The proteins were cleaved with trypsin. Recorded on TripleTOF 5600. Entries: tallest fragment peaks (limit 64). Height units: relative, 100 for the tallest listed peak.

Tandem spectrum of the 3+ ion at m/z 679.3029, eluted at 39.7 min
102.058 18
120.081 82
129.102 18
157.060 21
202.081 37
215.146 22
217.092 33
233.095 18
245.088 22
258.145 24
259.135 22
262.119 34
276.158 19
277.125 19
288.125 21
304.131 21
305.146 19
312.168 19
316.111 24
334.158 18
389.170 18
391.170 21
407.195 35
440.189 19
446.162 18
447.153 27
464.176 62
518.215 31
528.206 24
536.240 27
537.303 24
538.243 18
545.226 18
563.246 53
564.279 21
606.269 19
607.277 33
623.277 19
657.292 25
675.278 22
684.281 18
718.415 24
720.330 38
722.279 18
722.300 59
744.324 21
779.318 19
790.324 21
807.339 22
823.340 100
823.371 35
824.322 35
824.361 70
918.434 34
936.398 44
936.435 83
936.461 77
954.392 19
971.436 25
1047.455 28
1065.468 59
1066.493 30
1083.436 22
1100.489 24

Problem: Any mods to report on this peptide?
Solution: No reportable modification.

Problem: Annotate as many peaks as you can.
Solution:
ion	m/z
y2+	276.158
y3+	407.195
y4+	536.240
y5+	607.277
y6+	722.300
y7+	823.340
y8+	936.435
y9+	1065.468
b2+	202.081
b4+	464.176
b5+	563.246
b7+	824.361
b8+	971.436
b9+	1100.489
y1-H2O+	129.102
y2-H2O+	258.145
y8-H2O+	918.434
y9-H2O+	1047.455
b4-H2O+	446.162
b4-NH3+	447.153
b5-H2O+	545.226
b7-NH3+	807.339
b8-NH3+	954.392
b9-NH3+	1083.436
int. NF	262.119
int. DAE	316.111
immonium F	120.081

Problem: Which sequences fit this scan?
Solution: SNFDVFNFELTDAEMEK
Confidence: almost certain